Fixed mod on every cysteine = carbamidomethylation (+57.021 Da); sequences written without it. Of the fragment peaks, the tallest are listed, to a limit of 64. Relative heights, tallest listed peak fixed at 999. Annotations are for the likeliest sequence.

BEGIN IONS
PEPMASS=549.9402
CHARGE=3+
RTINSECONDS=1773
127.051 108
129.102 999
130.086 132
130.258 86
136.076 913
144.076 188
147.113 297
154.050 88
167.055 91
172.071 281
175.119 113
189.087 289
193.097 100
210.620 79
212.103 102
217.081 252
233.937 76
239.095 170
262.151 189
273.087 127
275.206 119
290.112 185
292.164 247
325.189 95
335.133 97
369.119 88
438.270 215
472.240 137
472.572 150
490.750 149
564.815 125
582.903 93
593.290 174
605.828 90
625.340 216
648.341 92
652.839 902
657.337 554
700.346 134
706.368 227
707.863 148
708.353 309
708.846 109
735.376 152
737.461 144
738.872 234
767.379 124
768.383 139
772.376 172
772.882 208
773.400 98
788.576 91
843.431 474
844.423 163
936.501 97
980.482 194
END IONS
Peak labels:
m/z 147.113: y1+
m/z 275.206: y2+
m/z 438.270: y3+
m/z 737.461: y6+
m/z 657.337: y11++
m/z 738.872: y12++
m/z 767.379: y13++
m/z 172.071: b2+
m/z 335.133: b3+
m/z 129.102: y1-H2O+
m/z 130.086: y1-NH3+
m/z 625.340: y11-CH4SO++
m/z 648.341: y11-H2O++
m/z 144.076: a2+
m/z 136.076: imm(Y)
Best match: NGYGEKDM[+15.9949]SVLYKK
Assignment confidence: confident, 99%
Lower-ranked matches: nothing close
PTMs: oxidation on M8
Formula: C72H114N18O24S
Backbone bonds with an ion: 7 of 13
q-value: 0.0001
Source protein: 3-hydroxyisobutyrate dehydrogenase (BATR1942_02815, A0ABM5LUM6)
Taxon: Bacillus atrophaeus
Measured neutral mass: 1646.799 Da
Another precursor seems to contribute: SEQPNIHHLTTESR (3+, m/z 550.27): y1+ 175.119, b2+ 217.081, y2+ 262.151, y5+ 593.290, y6+ 706.368, y7+ 843.431, y8+ 980.482

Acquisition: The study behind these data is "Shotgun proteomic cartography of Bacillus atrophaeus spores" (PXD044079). Sample origin: Bacillus atrophaeus ATCC 9372. Experimental condition: strain: ATCC 9372; material: spores; extract: SDS-PAGE single band, trypsin digest. The enzyme used for digestion was trypsin. MS used: Q Exactive HF.